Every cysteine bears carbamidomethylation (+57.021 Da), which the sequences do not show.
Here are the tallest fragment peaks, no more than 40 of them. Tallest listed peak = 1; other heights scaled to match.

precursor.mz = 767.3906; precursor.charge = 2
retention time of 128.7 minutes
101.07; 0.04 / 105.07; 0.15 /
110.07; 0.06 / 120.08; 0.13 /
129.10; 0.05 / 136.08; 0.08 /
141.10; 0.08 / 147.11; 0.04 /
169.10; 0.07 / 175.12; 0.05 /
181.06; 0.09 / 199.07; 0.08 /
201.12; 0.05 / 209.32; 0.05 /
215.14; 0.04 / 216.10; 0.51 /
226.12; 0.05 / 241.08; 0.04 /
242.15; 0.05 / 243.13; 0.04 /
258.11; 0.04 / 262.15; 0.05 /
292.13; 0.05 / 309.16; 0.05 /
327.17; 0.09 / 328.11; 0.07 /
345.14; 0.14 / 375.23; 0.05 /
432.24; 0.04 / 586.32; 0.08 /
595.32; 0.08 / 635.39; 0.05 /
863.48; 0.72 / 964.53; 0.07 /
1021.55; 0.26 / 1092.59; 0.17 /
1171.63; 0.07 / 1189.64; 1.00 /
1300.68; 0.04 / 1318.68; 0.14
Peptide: SQEPAGTPMFLLSR, probability 0.99
Molecular formula: C67H108N18O21S
Precursor mass error: +0.6 ppm
Share of listed intensity explained: 84%
Observed mass: 1532.767 Da
Order not fixed by the main ion series: S1-Q2, P8-M9, F10-L11
Assigned peaks: 175.12 y(1) +R, 262.15 y(2) +S, 375.23 y(3) +L, 635.39 y(5) +FL, 863.48 y(7) +PM, 432.24 y(7)^2, 964.53 y(8) +T, 1021.55 y(9) +G, 1092.59 y(10) +A, 1189.64 y(11) +P, 595.32 y(11)^2, 1318.68 y(12) +E, 216.10 b(2) +SQ, 345.14 b(3) +E, 1171.63 y(11)-H2O, 586.32 y(11)-H2O^2, 1300.68 y(12)-H2O, 199.07 b(2)-NH3, 328.11 b(3)-NH3, 141.10 PA-CO internal, 169.10 PA internal, 201.12 LS internal, 226.12 PAG internal, 258.11 QE internal, 327.17 PAGT internal, 101.07 Q immonium, 120.08 F immonium

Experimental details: Species of origin: Homo sapiens. The sample: material: stimulated saliva; extract: LysC and trypsin digest; method: nano-LC C18 reversed phase, Q Exactive HF, top12 DDA HCD. The spectra were recorded with HCD fragmentation.